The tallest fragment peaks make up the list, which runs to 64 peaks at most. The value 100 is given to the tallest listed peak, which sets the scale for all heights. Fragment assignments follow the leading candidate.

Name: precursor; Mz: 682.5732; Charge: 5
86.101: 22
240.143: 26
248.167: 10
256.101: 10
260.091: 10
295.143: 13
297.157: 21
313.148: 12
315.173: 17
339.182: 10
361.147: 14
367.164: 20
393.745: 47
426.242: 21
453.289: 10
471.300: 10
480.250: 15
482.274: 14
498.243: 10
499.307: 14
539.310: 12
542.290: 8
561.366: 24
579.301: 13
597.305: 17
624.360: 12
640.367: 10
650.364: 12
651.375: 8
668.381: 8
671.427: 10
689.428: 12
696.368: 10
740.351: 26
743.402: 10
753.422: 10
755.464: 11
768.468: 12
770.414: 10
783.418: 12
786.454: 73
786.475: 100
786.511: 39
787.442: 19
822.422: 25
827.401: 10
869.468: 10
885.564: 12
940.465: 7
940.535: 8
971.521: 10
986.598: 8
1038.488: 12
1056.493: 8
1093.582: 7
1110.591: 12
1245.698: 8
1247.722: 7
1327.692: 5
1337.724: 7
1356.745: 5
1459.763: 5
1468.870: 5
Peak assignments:
  786.475 y7
  393.745 y7 2+
  740.351 b8-H2O
  561.366 y5
  426.242 int TVPQ
  768.468 y7-H2O
  689.428 y6
  885.564 y8
  1110.591 b12-H2O
  248.167 y2
  260.091 int SGD
  671.427 y6-H2O
  1245.698 y12
  986.598 y9
  1337.724 b14-H2O
  1327.692 y13-NH3
  1459.763 y14
Putative peptide: EATTLANGVLASLNLPAAIEDVSGDTVPQSILTK [60%]; else something else [40%]

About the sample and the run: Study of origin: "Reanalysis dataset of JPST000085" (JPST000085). organism=Homo sapiens. Conditions of this sample: strain: 585A1 induced pluripotent stem cell line; material: cells. The digesting enzyme was trypsin. Instrument: TripleTOF 5600.